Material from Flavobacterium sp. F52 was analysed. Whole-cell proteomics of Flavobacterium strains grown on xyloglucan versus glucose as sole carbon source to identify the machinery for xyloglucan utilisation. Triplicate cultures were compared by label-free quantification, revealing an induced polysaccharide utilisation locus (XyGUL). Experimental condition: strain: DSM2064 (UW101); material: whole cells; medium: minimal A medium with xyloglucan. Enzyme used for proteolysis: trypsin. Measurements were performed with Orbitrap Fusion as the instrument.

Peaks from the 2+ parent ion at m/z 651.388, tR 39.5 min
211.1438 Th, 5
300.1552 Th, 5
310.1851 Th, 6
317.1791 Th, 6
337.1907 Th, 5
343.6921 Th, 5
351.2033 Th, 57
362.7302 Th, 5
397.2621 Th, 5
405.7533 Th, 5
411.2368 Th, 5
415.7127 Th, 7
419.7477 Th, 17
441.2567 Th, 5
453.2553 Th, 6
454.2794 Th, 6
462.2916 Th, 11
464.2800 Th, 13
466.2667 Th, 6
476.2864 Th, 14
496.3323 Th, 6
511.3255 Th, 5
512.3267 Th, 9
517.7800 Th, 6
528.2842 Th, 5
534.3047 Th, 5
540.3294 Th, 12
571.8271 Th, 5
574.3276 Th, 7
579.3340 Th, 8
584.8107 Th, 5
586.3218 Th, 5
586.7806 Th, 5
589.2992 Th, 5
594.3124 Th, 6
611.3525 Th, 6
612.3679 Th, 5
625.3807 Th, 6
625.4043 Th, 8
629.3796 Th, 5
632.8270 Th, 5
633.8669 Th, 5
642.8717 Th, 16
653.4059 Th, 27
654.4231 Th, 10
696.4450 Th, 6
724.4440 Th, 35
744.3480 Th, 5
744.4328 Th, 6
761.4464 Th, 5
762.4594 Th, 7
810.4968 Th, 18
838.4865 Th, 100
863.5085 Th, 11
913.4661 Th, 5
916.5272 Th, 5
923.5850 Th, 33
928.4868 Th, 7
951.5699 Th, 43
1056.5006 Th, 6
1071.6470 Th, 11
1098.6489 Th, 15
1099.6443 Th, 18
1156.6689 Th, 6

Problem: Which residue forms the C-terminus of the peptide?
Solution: It is lysine (K).

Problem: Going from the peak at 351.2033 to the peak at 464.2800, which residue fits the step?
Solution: Measured gap 113.0767 versus residue mass 113.0841: a match to leucine or isoleucine (L/I).

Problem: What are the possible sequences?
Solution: GRLNVLANIFGK
Posterior probability: 99%
Next best: nothing close

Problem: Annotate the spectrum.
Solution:
* 310.19 = b3-17
* 351.20 = y3
* 362.73 = b7(2+)
* 411.24 = b8-17(2+)
* 419.75 = b8(2+)
* 441.26 = b4
* 464.28 = y4
* 476.29 = b9(2+)
* 512.33 = a5
* 540.33 = b5
* 642.87 = precursor-17(2+)
* 653.41 = b6
* 724.44 = b7
* 762.46 = y7
* 810.50 = a8
* 838.49 = b8
* 951.57 = b9
* 1098.65 = b10
* 1099.64 = b10 isotope